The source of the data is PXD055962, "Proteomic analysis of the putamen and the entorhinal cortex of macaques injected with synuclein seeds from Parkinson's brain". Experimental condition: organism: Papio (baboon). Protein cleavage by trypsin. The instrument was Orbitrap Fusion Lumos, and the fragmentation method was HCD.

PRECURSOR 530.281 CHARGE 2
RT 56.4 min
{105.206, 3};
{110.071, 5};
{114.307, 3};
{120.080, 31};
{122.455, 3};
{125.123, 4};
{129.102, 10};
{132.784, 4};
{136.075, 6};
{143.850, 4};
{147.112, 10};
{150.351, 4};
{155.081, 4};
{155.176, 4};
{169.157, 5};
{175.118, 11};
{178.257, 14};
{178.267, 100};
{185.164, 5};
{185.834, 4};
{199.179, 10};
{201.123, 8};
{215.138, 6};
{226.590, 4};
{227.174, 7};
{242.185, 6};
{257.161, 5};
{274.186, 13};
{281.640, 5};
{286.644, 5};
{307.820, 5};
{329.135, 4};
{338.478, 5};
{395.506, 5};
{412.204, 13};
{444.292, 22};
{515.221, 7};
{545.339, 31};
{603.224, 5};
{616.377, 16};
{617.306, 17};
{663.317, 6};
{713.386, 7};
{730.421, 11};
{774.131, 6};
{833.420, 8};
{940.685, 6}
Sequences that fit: {"(-17.03)-QAFNATAVVR": "high"}
Mods: cyclisation to pyroglutamate on the N-terminus | Explained intensity: 33% | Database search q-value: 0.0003 | Residues the ladder does not order: Q1-F3, A7-V8
Fragment assignments:
{105.206, 3} none;
{110.071, 5} none;
{114.307, 3} none;
{120.080, 31} imm F;
{122.455, 3} none;
{125.123, 4} none;
{129.102, 10} none;
{132.784, 4} none;
{136.075, 6} none;
{143.850, 4} none;
{147.112, 10} none;
{150.351, 4} none;
{155.081, 4} a2;
{155.176, 4} none;
{169.157, 5} none;
{175.118, 11} y1;
{178.257, 14} none;
{178.267, 100} none;
{185.164, 5} none;
{185.834, 4} none;
{199.179, 10} none;
{201.123, 8} none;
{215.138, 6} none;
{226.590, 4} none;
{227.174, 7} none;
{242.185, 6} none;
{257.161, 5} y2-NH3;
{274.186, 13} y2;
{281.640, 5} none;
{286.644, 5} none;
{307.820, 5} none;
{329.135, 4} none;
{338.478, 5} none;
{395.506, 5} none;
{412.204, 13} none;
{444.292, 22} y4;
{515.221, 7} b5;
{545.339, 31} y5;
{603.224, 5} none;
{616.377, 16} y6;
{617.306, 17} none;
{663.317, 6} none;
{713.386, 7} y7-NH3;
{730.421, 11} y7;
{774.131, 6} none;
{833.420, 8} none;
{940.685, 6} none